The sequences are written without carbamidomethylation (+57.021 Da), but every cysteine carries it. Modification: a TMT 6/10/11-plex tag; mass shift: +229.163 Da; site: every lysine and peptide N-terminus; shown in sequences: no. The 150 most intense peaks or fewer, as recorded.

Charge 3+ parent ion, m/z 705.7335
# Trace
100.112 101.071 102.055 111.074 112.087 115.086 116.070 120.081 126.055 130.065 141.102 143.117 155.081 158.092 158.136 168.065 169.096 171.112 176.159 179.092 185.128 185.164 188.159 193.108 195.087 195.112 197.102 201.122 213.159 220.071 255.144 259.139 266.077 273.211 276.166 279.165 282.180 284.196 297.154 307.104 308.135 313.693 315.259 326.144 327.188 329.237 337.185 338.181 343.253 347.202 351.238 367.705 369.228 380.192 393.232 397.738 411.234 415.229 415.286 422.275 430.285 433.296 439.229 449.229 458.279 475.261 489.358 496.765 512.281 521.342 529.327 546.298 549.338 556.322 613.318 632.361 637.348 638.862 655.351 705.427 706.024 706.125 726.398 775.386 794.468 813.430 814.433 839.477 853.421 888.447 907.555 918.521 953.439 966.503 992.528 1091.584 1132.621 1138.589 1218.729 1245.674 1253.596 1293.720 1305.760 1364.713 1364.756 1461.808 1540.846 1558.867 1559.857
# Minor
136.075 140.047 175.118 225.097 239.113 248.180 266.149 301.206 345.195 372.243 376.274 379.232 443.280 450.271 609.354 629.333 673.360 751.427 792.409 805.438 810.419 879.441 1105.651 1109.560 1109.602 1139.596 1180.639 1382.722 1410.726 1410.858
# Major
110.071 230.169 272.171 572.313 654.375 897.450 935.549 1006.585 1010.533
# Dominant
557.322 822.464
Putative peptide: AAANPPALAVLSHTPAGATR 99%
Modifications: only the fixed ones
Chemical formula: C90[13C]4H156N27[15N]O27
Share of listed intensity explained: 76%
Bonds covered: 18 of 19
Source protein: Uncharacterized protein (NEMVEDRAFT_v1g103525, A7S3X4)
Protein positions: 228-247
Organism: Nematostella vectensis
Neutral mass: 2114.179 Da
Order taken from the database: A16-G17
Annotation:
175.118 y_1
276.166 y_2
347.202 y_3
475.261 y_5
572.313 y_6
673.360 y_7
337.185 y_7 2+
810.419 y_8
897.450 y_9
449.229 y_9 2+
1010.533 y_10
1109.602 y_11
1180.639 y_12
1293.720 y_13
1364.756 y_14
1461.808 y_15
1558.867 y_16
301.206 b_1
372.243 b_2
443.280 b_3
557.322 b_4
654.375 b_5
751.427 b_6
822.464 b_7
935.549 b_8
1006.585 b_9
1105.651 b_10
1218.729 b_11
1305.760 b_12
158.092 y_1-NH3
259.139 y_2-NH3
655.351 y_7-H2O
792.409 y_8-H2O
879.441 y_9-H2O
992.528 y_10-H2O
496.765 y_10-H2O 2+
1091.584 y_11-H2O
546.298 y_11-H2O 2+
1540.846 y_16-H2O
637.348 b_5-NH3
805.438 b_7-NH3
918.521 b_8-NH3
273.211 a_1
415.286 a_3
529.327 a_4
794.468 a_7
907.555 a_8
141.102 int. PA-CO
143.117 int. AV-CO
169.096 int. PA
171.112 int. AV
185.128 int. AL
185.164 int. VL-CO
195.112 int. PP
197.102 int. SH-CO
201.122 int. LS
213.159 int. VL
225.097 int. SH
239.113 int. HT
266.149 int. PPA
282.180 int. PAL
284.196 int. LAV
297.154 int. PAGA
308.135 int. SHT-H2O
326.144 int. SHT
338.181 int. LSH
379.232 int. PPAL
380.192 int. ANPP
439.229 int. LSHT
450.271 int. PPALA
549.338 int. PPALAV
110.071 imm(H)
112.087 imm(R-NH3)
230.169 intact tag
111.074 imm(H) isotope
1559.857 y_16 isotope

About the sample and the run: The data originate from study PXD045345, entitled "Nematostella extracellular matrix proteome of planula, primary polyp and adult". Biological source: Nematostella vectensis. Sample details: material: decellularized mesoglea (extracellular matrix). The digestion used trypsin. MS instrument: Q Exactive.